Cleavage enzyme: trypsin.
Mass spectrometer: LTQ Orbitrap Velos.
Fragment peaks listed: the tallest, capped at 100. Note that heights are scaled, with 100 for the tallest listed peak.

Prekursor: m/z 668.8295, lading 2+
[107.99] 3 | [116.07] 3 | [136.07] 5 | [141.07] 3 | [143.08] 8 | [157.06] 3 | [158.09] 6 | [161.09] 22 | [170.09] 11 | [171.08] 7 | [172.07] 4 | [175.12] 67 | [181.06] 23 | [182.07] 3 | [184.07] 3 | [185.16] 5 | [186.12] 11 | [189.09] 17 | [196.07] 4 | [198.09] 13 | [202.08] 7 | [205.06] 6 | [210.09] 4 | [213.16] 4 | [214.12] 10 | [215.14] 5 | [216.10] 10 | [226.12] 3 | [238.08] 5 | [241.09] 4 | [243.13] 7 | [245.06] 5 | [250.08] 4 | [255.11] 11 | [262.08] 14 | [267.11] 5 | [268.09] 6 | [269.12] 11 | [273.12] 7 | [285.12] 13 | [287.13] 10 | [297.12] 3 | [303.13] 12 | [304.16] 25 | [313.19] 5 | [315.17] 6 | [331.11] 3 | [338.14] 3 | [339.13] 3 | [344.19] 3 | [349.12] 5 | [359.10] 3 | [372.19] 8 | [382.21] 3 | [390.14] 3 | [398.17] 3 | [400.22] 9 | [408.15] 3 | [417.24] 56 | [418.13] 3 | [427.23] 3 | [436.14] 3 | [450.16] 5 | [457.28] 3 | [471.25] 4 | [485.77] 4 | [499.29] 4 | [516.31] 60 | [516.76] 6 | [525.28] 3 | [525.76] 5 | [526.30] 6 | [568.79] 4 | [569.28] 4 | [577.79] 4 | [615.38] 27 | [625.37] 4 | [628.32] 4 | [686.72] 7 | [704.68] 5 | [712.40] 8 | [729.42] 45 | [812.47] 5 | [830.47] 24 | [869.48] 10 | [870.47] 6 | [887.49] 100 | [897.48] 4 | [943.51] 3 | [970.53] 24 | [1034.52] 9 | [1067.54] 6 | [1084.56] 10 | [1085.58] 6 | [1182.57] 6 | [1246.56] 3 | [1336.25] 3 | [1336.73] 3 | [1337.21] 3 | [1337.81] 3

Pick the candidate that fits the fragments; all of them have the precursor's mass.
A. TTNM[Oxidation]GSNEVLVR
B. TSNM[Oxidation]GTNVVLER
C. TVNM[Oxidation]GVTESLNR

Answer B: TSNM[Oxidation]GTNVVLER. Matches (b and y ions) = 3 for A, 12 for B and 2 for C.

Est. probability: 99%
Peaks accounted for:
158.09: y1-17
161.09: a2
171.08: b2-18
175.12: y1
184.07: internal SN-18
185.16: internal VL-28
186.12: internal NV-28
189.09: b2
198.09: internal TN-18
202.08: internal SN
205.06: internal M[Oxidation]G
213.16: internal VL
214.12: internal NV
215.14: internal LE-28
216.10: internal TN
243.13: internal LE
255.11: internal GTN-18
262.08: internal NM[Oxidation]
273.12: internal GTN
285.12: b3-18
287.13: y2-17
303.13: b3
304.16: y2
313.19: internal NVV
315.17: internal TNV
331.11: internal SNM[Oxidation]-18
349.12: internal SNM[Oxidation]
372.19: internal GTNV
400.22: y3-17
417.24: y3
450.16: b4
499.29: y4-17
516.31: y4
615.38: y5
712.40: y6-17
729.42: y6
812.47: y7-18
830.47: y7
869.48: y8-18
870.47: y8-17
887.49: y8
970.53: y9-64
1034.52: y9